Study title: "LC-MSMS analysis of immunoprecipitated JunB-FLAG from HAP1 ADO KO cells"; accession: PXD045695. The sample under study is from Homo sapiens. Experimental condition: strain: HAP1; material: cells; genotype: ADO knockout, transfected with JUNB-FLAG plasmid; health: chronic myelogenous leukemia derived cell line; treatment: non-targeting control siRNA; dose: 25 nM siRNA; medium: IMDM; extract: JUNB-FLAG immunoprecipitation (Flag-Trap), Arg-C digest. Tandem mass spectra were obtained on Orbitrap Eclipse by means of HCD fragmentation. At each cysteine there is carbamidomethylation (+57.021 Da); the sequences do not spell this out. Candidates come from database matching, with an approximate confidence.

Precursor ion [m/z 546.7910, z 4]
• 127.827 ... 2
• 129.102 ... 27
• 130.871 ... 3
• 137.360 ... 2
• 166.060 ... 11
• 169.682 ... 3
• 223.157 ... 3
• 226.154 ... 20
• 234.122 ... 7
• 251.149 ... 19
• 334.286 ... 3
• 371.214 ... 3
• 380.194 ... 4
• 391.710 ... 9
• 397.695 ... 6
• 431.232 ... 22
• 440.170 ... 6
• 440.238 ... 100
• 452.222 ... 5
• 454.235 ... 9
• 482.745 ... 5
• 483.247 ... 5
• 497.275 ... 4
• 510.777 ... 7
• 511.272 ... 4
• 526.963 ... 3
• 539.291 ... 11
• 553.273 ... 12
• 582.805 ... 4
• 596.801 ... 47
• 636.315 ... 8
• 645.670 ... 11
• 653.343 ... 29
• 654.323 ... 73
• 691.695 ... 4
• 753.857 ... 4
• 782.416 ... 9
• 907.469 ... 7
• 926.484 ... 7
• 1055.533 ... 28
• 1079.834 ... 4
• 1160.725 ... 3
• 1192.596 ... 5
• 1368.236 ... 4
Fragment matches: y3 +YNR (452.22), y4 +T (553.27), y5 +T (654.32), y6 +K (782.42), y6(2+) (391.71), y7(2+) +P (440.24), y10(2+) +GLD (582.81), b2 +IH (251.15), b3 +E (380.19), b6(2+) +ERE (397.70), b7 +I (907.47), b7(2+) (454.24), b8(2+) +L (510.78), b9(2+) +G (539.29), b11(2+) +LD (653.34), y5-18 (636.32), y7-18(2+) (431.23), a2 (223.16), int PK (226.15)
Potential peptides:
1. IHEEREILGLDPKTTYNR (probable)
2. IHEEREILGDLPKTTYNR (unlikely)
The peaks leave doubt about the order of one residue pair.
Mods: none
Chemical formula: C95H154N28O31
Intensity explained: 63%
Cleavages seen: 11 of 17
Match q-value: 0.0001
From protein: GDP-fucose protein O-fucosyltransferase 2 (POFUT2, Q9Y2G5)
Location: 393-410
Observed mass: 2183.135 Da
Residues whose order the peaks leave open: I1-H2, E4-E6, L10-D11, Y16-R18